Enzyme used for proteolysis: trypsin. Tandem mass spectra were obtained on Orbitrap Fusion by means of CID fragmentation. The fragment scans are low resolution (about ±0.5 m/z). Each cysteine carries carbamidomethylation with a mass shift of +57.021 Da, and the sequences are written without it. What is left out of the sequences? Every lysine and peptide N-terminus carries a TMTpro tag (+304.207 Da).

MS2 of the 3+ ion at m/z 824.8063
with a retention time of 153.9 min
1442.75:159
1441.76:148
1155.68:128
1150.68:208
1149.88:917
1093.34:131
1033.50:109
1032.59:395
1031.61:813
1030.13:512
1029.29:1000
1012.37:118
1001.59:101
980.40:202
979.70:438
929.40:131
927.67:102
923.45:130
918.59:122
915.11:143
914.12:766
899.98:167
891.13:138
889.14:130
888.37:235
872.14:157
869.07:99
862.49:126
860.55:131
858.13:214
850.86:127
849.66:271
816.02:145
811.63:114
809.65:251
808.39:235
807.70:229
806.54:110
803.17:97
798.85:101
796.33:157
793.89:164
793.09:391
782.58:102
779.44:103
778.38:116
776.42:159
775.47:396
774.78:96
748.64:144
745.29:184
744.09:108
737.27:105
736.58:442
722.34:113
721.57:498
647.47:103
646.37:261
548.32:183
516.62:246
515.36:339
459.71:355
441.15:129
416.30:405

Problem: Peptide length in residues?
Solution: Its length is 20 residues.

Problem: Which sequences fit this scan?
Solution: {"TAASLLGLPEDVLLEMVQIR": "99%"}

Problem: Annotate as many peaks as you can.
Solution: y(3)+ at 416.30, y(4)+ at 515.36, y(5)+ at 646.37, y(6)+ at 775.47, y(7)+ at 888.37, y(8)+ at 1001.59, y(12)+ at 1441.76, y(12)++ at 721.57, y(14)++ at 806.54, b(3)+ at 548.32, b(7)+ at 918.59, b(8)+ at 1031.61, b(12)++ at 736.58, b(13)++ at 793.09, b(14)++ at 849.66, b(15)++ at 914.12, b(16)++ at 979.70, b(17)++ at 1029.29, b(18)++ at 1093.34, b(19)++ at 1149.88, y(5)+ isotope at 647.47, y(6)+ isotope at 776.42, b(8)+ isotope at 1032.59, y(12)+ isotope at 1442.75

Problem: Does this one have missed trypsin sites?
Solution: The peptide contains none.

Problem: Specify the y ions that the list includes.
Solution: y3, y4, y5, y6, y7, y8, y12 and y14.